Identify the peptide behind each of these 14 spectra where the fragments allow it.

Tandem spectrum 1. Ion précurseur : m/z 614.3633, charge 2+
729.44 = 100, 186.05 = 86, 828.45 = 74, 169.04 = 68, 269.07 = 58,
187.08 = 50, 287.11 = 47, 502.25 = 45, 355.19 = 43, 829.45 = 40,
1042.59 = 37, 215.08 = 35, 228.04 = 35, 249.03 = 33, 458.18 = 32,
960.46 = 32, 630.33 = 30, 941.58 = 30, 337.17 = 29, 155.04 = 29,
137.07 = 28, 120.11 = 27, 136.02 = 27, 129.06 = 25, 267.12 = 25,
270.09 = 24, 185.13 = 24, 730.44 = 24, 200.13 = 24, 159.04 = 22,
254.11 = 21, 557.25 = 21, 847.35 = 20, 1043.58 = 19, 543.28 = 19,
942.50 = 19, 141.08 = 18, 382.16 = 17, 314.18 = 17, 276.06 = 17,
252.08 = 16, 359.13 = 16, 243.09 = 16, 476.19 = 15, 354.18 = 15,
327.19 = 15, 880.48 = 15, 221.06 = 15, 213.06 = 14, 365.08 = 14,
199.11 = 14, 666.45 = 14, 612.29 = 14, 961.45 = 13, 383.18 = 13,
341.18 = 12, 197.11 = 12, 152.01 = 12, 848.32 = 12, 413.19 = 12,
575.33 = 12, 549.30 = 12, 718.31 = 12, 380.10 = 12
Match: GQTLVVQFTVK(+8.01) (confident)
Chemical formula: C50[13C]6H94N12[15N]2O16; Precursor mass error: +0.5 ppm
Annotation: 155.04 [y1], 254.11 [y2], 355.19 [y3], 502.25 [y4], 630.33 [y5], 729.44 [y6], 828.45 [y7], 941.58 [y8], 1042.59 [y9], 186.05 [b2], 287.11 [b3], 137.07 [y1-18], 337.17 [y3-18], 612.29 [y5-18], 169.04 [b2-17], 269.07 [b3-18], 382.16 [b4-18], 120.11 [imm(F)], 730.44 [y6 isotope], 829.45 [y7 isotope], 942.50 [y8 isotope], 1043.58 [y9 isotope]

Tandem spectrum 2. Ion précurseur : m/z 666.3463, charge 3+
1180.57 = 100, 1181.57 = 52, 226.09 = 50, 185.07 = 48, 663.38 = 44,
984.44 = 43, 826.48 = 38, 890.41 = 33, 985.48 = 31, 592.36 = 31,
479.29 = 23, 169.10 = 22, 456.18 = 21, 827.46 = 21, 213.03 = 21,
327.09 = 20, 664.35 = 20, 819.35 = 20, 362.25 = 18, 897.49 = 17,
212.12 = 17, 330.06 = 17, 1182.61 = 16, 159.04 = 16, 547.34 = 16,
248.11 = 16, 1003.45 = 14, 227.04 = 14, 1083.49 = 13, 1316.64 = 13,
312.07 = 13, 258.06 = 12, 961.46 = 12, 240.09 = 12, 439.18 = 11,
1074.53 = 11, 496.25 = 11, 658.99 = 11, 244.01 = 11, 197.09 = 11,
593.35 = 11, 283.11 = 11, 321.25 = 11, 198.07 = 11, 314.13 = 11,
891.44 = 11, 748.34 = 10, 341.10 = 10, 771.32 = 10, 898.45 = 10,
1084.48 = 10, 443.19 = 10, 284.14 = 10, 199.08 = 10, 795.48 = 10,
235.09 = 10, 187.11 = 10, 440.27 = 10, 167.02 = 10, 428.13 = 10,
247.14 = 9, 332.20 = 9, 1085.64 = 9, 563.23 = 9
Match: DPNEPQK(+8.01)PVSAYALFFR(+10.01) (confident)
Chemical formula: C80[13C]12H135N17[15N]6O26; Precursor mass error: -0.1 ppm
Annotation: 332.20 [y2], 479.29 [y3], 240.09 [y3^2+], 592.36 [y4], 663.38 [y5], 826.48 [y6], 897.49 [y7], 984.44 [y8], 1180.57 [y10], 771.32 [y13^2+], 213.03 [b2], 327.09 [b3], 456.18 [b4], 439.18 [b4-17], 428.13 [a4], 185.07 [y1 or a2], 658.99 [y11^2+ or b12-18^2+], 1083.49 [y9 or b10-17], 1316.64 [b12-18 or y11], 593.35 [y4 isotope], 664.35 [y5 isotope], 827.46 [y6 isotope], 898.45 [y7 isotope], 985.48 [y8 isotope], 1181.57 [y10 isotope]

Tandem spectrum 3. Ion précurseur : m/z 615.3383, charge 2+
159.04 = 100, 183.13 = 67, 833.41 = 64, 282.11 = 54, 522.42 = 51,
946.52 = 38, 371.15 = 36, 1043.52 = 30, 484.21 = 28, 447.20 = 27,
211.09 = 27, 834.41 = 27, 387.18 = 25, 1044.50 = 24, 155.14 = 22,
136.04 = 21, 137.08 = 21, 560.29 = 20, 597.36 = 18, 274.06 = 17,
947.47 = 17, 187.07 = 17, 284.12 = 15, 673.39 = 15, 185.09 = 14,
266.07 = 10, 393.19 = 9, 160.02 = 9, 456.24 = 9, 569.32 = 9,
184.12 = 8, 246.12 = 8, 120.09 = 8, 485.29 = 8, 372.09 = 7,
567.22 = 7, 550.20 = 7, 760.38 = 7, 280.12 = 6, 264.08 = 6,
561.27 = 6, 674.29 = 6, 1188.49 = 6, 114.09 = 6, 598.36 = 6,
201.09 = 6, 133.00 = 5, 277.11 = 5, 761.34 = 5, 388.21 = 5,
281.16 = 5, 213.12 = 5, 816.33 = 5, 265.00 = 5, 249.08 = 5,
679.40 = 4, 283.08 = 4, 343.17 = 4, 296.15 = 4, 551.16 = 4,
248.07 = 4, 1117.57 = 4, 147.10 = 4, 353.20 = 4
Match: SVPLC(+57.02)ILYEK(+8.01) (confident)
Chemical formula: C50[13C]6H92N10[15N]2O16S; Precursor mass error: +0.3 ppm
Annotation: 155.14 [y1], 447.20 [y3], 560.29 [y4], 673.39 [y5], 833.41 [y6], 946.52 [y7], 1043.52 [y8], 522.42 [y8^2+], 187.07 [b2], 816.33 [y6-17], 159.04 [a2], 266.07 [b3-18 or y2-18], 284.12 [y2 or b3], 136.04 [imm(Y)], 561.27 [y4 isotope], 674.29 [y5 isotope], 834.41 [y6 isotope], 947.47 [y7 isotope], 1044.50 [y8 isotope]

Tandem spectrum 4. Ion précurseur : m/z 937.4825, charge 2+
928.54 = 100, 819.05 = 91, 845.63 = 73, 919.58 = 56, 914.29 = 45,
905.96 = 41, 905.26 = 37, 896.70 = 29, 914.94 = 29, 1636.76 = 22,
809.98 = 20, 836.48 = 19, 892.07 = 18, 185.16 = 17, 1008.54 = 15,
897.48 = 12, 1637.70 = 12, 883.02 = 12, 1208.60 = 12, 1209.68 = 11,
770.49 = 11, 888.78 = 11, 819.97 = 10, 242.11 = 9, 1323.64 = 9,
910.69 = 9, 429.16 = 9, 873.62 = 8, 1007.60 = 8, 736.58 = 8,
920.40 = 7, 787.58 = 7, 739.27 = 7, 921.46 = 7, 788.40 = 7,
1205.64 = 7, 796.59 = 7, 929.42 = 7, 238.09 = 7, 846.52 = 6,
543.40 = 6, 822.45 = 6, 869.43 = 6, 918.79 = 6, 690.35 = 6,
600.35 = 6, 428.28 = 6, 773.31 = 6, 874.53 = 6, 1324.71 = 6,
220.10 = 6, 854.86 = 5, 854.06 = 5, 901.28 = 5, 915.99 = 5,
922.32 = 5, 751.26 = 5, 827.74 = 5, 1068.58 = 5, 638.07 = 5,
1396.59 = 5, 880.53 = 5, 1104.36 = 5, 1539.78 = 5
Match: TK(+8.01)PSEDSLSGQK(+8.01)GDSVSK(+8.01) (confident)
Chemical formula: C57[13C]18H128N16[15N]6O32; Precursor mass error: +0.7 ppm
Annotation: 242.11 [y2], 428.28 [y4], 543.40 [y5], 600.35 [y6], 736.58 [y7], 1008.54 [y10], 1208.60 [y12], 1323.64 [y13], 1539.78 [y15], 770.49 [y15^2+], 1636.76 [y16], 819.05 [y16^2+], 238.09 [b2], 809.98 [y16-18^2+], 220.10 [b2-18], 928.54 [precursor-18^2+], 1324.71 [y13 isotope], 1637.70 [y16 isotope]

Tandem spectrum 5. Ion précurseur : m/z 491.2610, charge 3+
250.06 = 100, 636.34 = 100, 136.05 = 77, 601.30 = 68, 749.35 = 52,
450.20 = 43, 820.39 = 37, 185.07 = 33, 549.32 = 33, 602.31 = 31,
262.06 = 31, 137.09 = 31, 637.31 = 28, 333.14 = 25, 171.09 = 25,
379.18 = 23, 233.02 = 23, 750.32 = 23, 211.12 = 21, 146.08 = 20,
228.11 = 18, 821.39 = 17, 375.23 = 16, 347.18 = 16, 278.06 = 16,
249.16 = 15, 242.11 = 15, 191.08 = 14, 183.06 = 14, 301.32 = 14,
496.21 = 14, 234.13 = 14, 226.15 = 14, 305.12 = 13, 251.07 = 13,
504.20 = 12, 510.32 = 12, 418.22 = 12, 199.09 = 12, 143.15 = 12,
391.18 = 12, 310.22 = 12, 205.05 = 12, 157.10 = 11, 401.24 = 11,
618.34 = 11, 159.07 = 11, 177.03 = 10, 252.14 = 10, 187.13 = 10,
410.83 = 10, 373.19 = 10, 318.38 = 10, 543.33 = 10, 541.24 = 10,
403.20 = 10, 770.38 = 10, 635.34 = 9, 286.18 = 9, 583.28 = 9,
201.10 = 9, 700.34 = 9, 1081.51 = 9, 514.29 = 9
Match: NYLGGFALSVAHGR(+10.01) (confident)
Chemical formula: C60[13C]6H100N16[15N]4O18; Precursor mass error: +0.3 ppm
Annotation: 185.07 [y1], 242.11 [y2], 379.18 [y3], 450.20 [y4], 549.32 [y5], 636.34 [y6], 749.35 [y7], 375.23 [y7^2+], 820.39 [y8], 410.83 [y8^2+], 1081.51 [y11], 541.24 [y11^2+], 278.06 [b2], 391.18 [b3], 618.34 [y6-18], 373.19 [b3-18], 250.06 [a2], 635.34 [b13-18^2+ or b6-17], 136.05 [imm(Y)], 637.31 [y6 isotope], 750.32 [y7 isotope], 821.39 [y8 isotope]

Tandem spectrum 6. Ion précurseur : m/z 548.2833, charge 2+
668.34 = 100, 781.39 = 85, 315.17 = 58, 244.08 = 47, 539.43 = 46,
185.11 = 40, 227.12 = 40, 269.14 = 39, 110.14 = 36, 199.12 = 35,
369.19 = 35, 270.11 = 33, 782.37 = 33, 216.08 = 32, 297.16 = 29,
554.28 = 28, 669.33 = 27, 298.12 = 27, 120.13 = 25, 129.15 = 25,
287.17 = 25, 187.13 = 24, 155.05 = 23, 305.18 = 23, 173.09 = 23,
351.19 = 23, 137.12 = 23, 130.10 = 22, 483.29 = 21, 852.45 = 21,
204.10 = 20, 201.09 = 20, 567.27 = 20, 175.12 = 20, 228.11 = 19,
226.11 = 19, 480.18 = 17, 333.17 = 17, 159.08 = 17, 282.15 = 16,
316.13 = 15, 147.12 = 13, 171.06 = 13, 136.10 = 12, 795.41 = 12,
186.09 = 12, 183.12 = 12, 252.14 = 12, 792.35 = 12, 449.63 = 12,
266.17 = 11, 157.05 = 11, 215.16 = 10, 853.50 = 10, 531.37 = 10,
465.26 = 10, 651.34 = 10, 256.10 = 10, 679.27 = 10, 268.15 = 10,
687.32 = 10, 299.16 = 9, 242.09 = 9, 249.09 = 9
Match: QWLNANPSR(+10.01) (confident)
Chemical formula: C41[13C]6H72N12[15N]4O14; Precursor mass error: +2.2 ppm
Annotation: 185.11 [y1], 369.19 [y3], 483.29 [y4], 242.09 [y4^2+], 554.28 [y5], 668.34 [y6], 781.39 [y7], 315.17 [b2], 351.19 [y3-18], 465.26 [y4-18], 651.34 [y6-17], 297.16 [b2-18], 287.17 [a2], 539.43 [precursor-18^2+], 159.08 [imm(W)], 669.33 [y6 isotope], 782.37 [y7 isotope]

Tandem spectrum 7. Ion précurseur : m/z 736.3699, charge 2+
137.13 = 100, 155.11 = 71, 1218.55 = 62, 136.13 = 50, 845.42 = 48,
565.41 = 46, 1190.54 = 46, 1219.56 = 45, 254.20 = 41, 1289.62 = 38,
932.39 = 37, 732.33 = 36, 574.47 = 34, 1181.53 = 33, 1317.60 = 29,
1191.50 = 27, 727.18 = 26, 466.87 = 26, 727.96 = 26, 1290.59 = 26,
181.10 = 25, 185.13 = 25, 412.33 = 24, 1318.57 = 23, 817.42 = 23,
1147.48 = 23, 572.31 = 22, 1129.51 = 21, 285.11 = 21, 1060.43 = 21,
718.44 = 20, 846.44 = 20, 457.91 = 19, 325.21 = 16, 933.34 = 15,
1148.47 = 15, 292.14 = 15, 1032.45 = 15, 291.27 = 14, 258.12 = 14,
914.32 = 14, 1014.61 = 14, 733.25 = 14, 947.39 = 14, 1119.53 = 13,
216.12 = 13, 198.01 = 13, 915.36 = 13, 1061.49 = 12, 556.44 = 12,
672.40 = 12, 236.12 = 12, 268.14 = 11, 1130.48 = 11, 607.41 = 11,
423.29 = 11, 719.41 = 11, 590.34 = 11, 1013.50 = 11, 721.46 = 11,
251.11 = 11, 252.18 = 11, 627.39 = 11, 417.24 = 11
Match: R(+10.01)FEEC(+57.02)ISQSAVK(+8.01) (confident)
Chemical formula: C49[13C]12H100N12[15N]6O21S; Precursor mass error: -0.2 ppm
Annotation: 155.11 [y1], 254.20 [y2], 325.21 [y3], 412.33 [y4], 627.39 [y6], 572.31 [b4], 732.33 [b5], 845.42 [b6], 423.29 [b6^2+], 932.39 [b7], 466.87 [b7^2+], 1060.43 [b8], 1147.48 [b9], 574.47 [b9^2+], 1218.55 [b10], 1317.60 [b11], 137.13 [y1-18], 236.12 [y2-18], 914.32 [b7-18], 1129.51 [b9-18], 817.42 [a6], 1032.45 [a8], 1119.53 [a9], 733.25 [b5 isotope], 846.44 [b6 isotope], 933.34 [b7 isotope], 1061.49 [b8 isotope], 1148.47 [b9 isotope], 1219.56 [b10 isotope], 1318.57 [b11 isotope]

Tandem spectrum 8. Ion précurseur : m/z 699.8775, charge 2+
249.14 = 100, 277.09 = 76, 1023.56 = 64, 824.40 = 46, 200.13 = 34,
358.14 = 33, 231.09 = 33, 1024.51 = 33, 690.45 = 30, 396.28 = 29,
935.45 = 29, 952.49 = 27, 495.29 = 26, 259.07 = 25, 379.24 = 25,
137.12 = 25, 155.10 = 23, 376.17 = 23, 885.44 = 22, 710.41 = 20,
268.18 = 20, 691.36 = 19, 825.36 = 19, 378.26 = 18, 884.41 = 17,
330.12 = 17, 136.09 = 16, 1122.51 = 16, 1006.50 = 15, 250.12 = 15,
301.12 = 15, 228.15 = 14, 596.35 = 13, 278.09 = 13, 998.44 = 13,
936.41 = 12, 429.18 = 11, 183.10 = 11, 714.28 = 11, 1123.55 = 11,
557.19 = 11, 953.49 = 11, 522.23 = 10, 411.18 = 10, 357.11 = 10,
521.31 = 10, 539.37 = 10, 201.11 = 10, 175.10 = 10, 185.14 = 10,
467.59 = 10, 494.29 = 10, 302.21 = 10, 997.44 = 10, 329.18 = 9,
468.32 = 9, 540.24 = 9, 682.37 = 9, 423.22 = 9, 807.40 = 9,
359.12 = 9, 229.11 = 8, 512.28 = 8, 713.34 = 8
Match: EFVAQNNTVQIK(+8.01) (confident)
Chemical formula: C55[13C]6H99N15[15N]2O20; Precursor mass error: +0.7 ppm
Annotation: 155.10 [y1], 268.18 [y2], 396.28 [y3], 495.29 [y4], 596.35 [y5], 710.41 [y6], 824.40 [y7], 952.49 [y8], 1023.56 [y9], 512.28 [y9^2+], 1122.51 [y10], 277.09 [b2], 376.17 [b3], 137.12 [y1-18], 378.26 [y3-18], 379.24 [y3-17], 807.40 [y7-17], 935.45 [y8-17], 1006.50 [y9-17], 259.07 [b2-18], 358.14 [b3-18], 429.18 [b4-18], 557.19 [b5-18], 249.14 [a2], 690.45 [precursor-18^2+], 359.12 [b3-18 isotope], 825.36 [y7 isotope], 936.41 [y8-17 isotope], 953.49 [y8 isotope], 1024.51 [y9 isotope], 1123.55 [y10 isotope]

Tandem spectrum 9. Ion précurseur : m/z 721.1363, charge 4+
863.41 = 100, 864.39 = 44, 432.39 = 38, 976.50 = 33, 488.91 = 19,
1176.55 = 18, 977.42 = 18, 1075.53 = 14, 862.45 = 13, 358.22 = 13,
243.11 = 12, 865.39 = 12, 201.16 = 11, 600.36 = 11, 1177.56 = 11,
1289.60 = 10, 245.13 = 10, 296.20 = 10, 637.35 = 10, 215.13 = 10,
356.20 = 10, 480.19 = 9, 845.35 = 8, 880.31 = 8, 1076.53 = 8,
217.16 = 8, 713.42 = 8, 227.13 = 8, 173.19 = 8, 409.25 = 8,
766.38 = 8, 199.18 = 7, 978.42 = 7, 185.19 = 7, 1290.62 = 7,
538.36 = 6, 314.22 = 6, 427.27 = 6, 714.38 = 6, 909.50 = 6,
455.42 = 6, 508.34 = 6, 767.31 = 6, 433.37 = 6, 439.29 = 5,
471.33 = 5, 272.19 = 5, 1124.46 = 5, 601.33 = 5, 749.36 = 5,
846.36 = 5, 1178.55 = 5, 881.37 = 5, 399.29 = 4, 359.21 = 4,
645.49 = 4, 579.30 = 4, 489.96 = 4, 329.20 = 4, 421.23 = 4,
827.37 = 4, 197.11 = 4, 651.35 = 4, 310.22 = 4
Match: YSNDVTSLPFLLEILTVLPEEVHSR(+10.01) (confident)
Chemical formula: C125[13C]6H207N27[15N]4O41; Precursor mass error: +0.4 ppm
Annotation: 185.19 [y1], 272.19 [y2], 409.25 [y3], 508.34 [y4], 637.35 [y5], 863.41 [y7], 432.39 [y7^2+], 976.50 [y8], 488.91 [y8^2+], 1075.53 [y9], 538.36 [y9^2+], 1176.55 [y10], 1289.60 [y11], 645.49 [y11^2+], 480.19 [b4], 579.30 [b5], 767.31 [b7], 880.31 [b8], 1124.46 [b10], 845.35 [y7-18], 862.45 [b8-18], 864.39 [y7 isotope], 881.37 [b8 isotope], 1076.53 [y9 isotope], 1177.56 [y10 isotope], 1290.62 [y11 isotope]

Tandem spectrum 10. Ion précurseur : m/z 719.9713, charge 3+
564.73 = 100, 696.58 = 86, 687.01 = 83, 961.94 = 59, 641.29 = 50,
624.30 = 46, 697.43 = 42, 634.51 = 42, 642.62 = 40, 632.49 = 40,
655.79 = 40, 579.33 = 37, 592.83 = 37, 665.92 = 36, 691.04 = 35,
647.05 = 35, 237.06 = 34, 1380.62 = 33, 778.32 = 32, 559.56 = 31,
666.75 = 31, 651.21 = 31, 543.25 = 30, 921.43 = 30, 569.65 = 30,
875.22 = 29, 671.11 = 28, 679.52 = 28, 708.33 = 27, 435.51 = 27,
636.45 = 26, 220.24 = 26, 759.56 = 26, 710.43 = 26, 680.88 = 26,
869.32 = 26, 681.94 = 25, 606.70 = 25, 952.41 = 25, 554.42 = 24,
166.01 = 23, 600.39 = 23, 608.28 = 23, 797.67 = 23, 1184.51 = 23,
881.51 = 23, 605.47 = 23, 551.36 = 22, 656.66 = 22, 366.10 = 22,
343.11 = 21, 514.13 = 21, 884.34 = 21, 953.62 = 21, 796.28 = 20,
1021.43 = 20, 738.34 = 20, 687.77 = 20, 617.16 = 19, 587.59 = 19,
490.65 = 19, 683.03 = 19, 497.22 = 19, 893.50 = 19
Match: VHEC(+57.02)DHPVYHSC(+57.02)HSEEK(+8.01) (confident)
Chemical formula: C83[13C]6H128N26[15N]2O31S2; Precursor mass error: +1.7 ppm
Annotation: 884.34 [y7], 1021.43 [y8], 1184.51 [y9], 592.83 [y9^2+], 642.62 [y10^2+], 1380.62 [y11], 691.04 [y11^2+], 759.56 [y12^2+], 687.01 [y16^3+], 237.06 [b2], 366.10 [b3], 641.29 [b5], 778.32 [b6], 875.22 [b7], 569.65 [b9^2+], 952.41 [y15-18^2+]

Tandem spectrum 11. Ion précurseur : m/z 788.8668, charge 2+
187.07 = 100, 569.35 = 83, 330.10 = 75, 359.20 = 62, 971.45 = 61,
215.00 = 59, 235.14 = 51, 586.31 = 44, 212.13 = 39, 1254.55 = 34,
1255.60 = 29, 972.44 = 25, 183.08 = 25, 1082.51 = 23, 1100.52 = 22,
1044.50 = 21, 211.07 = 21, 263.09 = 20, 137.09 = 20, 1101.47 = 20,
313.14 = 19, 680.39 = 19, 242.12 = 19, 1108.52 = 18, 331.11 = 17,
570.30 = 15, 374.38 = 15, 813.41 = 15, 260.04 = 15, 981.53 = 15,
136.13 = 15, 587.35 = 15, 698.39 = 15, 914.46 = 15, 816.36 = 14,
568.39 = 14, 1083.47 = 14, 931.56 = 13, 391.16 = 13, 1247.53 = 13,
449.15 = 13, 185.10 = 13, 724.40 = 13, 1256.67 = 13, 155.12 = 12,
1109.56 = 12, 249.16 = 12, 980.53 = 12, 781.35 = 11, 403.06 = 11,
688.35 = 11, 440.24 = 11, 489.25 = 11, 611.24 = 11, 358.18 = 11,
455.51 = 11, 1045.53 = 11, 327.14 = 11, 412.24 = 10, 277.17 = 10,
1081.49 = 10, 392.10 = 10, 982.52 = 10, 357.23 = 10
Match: DVDFEGTDEPIFGK(+8.01) (confident)
Chemical formula: C64[13C]6H101N13[15N]2O26; Precursor mass error: +0.4 ppm
Annotation: 155.12 [y1], 212.13 [y2], 359.20 [y3], 569.35 [y5], 698.39 [y6], 813.41 [y7], 914.46 [y8], 971.45 [y9], 1100.52 [y10], 1247.53 [y11], 215.00 [b2], 330.10 [b3], 137.09 [y1-18], 680.39 [y6-18], 1082.51 [y10-18], 187.07 [a2], 449.15 [a4], 570.30 [y5 isotope], 972.44 [y9 isotope], 1101.47 [y10 isotope]

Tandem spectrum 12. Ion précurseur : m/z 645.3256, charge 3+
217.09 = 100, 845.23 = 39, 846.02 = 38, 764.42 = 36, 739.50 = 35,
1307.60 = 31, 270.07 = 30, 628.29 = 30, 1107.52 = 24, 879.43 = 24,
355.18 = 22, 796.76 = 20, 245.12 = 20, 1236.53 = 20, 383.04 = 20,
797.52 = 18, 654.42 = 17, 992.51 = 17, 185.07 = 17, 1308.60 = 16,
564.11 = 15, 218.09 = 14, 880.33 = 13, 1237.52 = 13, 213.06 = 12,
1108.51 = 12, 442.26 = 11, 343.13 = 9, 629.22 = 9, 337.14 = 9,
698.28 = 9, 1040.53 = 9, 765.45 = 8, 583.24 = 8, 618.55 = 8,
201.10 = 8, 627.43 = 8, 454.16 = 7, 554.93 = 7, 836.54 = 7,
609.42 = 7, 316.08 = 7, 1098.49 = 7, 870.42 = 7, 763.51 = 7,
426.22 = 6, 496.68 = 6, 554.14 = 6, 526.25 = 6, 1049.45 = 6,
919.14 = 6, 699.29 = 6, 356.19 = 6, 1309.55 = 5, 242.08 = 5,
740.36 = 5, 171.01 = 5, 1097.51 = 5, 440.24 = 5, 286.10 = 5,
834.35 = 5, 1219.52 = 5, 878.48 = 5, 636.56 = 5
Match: PFPDGLAEDIDK(+8.01)GEVSAR(+10.01) (confident)
Chemical formula: C71[13C]12H130N16[15N]6O30; Precursor mass error: +0.1 ppm
Annotation: 185.07 [y1], 343.13 [y3], 442.26 [y4], 286.10 [y5^2+], 628.29 [y6], 764.42 [y7], 879.43 [y8], 992.51 [y9], 496.68 [y9^2+], 1107.52 [y10], 1236.53 [y11], 1307.60 [y12], 654.42 [y12^2+], 739.50 [y14^2+], 845.23 [y16^2+], 564.11 [y16^3+], 919.14 [y17^2+], 245.12 [b2], 698.28 [b7], 1219.52 [y11-17], 836.54 [y16-18^2+], 217.09 [a2], 796.76 [y15^2+ or b15^2+], 629.22 [y6 isotope], 765.45 [y7 isotope], 880.33 [y8 isotope], 1108.51 [y10 isotope], 1237.52 [y11 isotope], 1308.60 [y12 isotope]

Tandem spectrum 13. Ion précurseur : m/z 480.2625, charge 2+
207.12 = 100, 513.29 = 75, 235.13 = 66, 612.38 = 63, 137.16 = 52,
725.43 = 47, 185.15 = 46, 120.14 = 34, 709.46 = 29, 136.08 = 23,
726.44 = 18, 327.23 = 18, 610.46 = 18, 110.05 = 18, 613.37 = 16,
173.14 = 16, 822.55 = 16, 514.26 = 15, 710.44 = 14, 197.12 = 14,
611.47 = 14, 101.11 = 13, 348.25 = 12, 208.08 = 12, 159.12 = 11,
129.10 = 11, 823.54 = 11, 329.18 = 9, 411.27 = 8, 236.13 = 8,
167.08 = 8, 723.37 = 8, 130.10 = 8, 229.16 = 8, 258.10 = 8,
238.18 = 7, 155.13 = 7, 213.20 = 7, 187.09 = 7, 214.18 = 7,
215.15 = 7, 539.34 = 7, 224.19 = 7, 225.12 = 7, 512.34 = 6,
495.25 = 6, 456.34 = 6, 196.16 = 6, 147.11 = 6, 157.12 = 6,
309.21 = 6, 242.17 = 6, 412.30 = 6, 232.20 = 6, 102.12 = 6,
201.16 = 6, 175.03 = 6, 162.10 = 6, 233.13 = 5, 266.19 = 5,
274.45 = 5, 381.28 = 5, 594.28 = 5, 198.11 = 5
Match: SFLVGEAAR(+10.01) (confident)
Chemical formula: C36[13C]6H68N8[15N]4O13; Precursor mass error: -0.7 ppm
Annotation: 185.15 [y1], 327.23 [y3], 456.34 [y4], 513.29 [y5], 612.38 [y6], 725.43 [y7], 235.13 [b2], 348.25 [b3], 167.08 [y1-18], 238.18 [y2-18], 309.21 [y3-18], 495.25 [y5-18], 594.28 [y6-18], 207.12 [a2], 120.14 [imm(F)], 514.26 [y5 isotope], 613.37 [y6 isotope], 726.44 [y7 isotope]

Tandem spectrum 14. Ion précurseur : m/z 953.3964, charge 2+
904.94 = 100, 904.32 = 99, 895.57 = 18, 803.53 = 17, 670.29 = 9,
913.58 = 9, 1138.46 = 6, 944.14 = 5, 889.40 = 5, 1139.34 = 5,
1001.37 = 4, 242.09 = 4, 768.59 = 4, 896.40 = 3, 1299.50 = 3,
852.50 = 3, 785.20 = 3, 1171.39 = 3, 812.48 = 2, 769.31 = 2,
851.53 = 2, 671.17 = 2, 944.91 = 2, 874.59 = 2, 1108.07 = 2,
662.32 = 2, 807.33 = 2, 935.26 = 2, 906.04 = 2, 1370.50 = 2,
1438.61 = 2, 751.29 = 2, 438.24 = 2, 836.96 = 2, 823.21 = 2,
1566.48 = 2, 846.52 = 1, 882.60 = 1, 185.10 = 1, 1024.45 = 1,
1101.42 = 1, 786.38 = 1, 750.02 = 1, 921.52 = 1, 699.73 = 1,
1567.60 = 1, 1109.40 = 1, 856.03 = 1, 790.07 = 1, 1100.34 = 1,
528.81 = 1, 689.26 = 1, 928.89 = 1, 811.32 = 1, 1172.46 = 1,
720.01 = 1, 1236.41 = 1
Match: SDS(+79.97)R(+10.01)AQAVSEDAGGNEGR(+10.01) (leaning) / S(+79.97)DSR(+10.01)AQAVSEDAGGNEGR(+10.01) (doubtful)
Annotation (best match): 242.09 [y2], 670.29 [y7], 785.20 [y8], 1001.37 [y10], 1171.39 [y12], 1299.50 [y13], 769.31 [y15^2+], 1236.41 [b11], 803.53 [y16-98^2+], 807.33 [b8-98], 1138.46 [b11-98], 812.48 [b17-98^2+], 904.32 [precursor-98^2+], 671.17 [y7 isotope], 786.38 [y8 isotope], 1139.34 [b11-98 isotope], 1172.46 [y12 isotope]

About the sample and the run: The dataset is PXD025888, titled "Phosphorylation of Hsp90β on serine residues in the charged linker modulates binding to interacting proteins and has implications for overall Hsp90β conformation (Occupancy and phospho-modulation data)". The sample was taken from Homo sapiens. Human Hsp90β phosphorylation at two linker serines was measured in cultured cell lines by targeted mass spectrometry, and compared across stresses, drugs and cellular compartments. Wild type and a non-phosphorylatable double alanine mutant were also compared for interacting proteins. Acquisition instrument: Orbitrap Fusion. Fragment masses are of low resolution, good to about 0.5 m/z.